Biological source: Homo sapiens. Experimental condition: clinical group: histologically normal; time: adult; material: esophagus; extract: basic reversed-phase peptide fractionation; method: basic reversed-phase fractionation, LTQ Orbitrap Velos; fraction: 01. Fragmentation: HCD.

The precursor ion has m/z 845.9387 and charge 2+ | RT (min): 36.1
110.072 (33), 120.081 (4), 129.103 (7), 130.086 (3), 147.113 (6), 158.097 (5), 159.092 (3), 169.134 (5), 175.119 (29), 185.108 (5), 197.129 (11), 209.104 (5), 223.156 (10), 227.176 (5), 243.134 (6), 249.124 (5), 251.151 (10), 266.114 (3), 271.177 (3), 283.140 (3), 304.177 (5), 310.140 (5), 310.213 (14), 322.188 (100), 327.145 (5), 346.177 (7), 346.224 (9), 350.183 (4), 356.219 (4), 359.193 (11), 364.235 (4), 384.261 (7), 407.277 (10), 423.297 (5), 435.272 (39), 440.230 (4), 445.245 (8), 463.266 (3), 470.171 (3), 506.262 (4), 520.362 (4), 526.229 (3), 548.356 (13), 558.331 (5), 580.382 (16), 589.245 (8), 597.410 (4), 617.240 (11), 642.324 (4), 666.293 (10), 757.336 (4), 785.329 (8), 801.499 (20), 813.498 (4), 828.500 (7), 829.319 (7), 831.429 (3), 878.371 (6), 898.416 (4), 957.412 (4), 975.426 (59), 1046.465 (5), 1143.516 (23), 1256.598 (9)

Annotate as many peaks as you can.
147.113 y1 +K, 359.193 y3 +PD, 506.262 y4 +F, 666.293 y5 +C(+57.02), 878.371 y7 +PD, 975.426 y8 +P, 1046.465 y9 +A, 1143.516 y10 +P, 1256.598 y11 +L, 322.188 b3 +IAH, 435.272 b4 +I, 548.356 b5 +L, 813.498 b8 +PAP, 129.103 y1-H2O, 130.086 y1-NH3, 957.412 y8-H2O, 304.177 b3-H2O, 407.277 a4, 520.362 a5, 209.104 int(AH), 223.156 int(HI-CO), 227.176 int(IL), 251.151 int(HI), 310.140 int(PPD), 364.235 int(HIL), 470.171 int(PPDC(+57.02)), 617.240 int(PPDC(+57.02)F), 110.072 Imm-H, 120.081 Imm-F

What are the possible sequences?
IAHILPAPPDC(+57.02)FPDK, 0.99

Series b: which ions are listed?
b3, b4, b5 and b8.

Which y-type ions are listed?
y1, y3, y4, y5, y7, y8, y9, y10 and y11.